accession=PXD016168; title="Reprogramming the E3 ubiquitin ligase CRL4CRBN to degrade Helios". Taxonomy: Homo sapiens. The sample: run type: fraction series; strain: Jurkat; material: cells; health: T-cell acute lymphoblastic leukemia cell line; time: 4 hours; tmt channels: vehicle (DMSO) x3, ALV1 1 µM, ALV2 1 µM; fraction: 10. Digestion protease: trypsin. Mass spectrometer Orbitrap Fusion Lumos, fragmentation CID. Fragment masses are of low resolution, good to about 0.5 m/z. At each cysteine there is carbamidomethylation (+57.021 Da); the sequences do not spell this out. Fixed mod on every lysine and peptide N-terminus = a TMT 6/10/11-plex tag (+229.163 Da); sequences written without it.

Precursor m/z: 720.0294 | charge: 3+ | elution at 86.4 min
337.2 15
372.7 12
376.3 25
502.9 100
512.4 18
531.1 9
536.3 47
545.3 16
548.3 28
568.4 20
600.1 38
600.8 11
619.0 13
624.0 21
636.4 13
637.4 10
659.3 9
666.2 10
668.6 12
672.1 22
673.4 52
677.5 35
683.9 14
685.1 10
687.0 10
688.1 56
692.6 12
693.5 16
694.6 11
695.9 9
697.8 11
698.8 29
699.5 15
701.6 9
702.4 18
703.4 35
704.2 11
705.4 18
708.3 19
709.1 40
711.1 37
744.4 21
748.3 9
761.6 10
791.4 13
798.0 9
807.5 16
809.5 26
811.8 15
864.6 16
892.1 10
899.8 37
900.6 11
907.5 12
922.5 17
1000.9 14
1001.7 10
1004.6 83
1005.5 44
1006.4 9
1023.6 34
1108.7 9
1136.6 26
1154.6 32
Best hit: AEDYTLTMPYAHCK
Confidence: 0.99
Chemical formula: C90[13C]8H150N20[15N]2O28S2 | Theoretical neutral mass: 2157.0640 Da | Precursor mass error: +1.1 ppm | Cleavages seen: 10 of 13 | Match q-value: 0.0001 | Species: Homo sapiens | Measured neutral mass: 2157.066 Da | Order not fixed by the main ion series: A1-D3, Y4-T5
What each peak is: y1 = 376.3, y2 = 536.3, y3 = 673.4, y4 = 744.4, y5 = 907.5, y6 = 1004.6, y6²⁺ = 502.9, y7²⁺ = 568.4, y8²⁺ = 619.0, y11²⁺ = 807.5, b3 = 545.3, b5 = 809.5, b6 = 922.5, b7 = 1023.6, b7²⁺ = 512.4, b8 = 1154.6, b12²⁺ = 811.8, b13²⁺ = 892.1, b5-H2O = 791.4, b8-H2O = 1136.6, b10-H2O²⁺ = 698.8, b4 or b10²⁺ = 708.3, y6 M+1 = 1005.5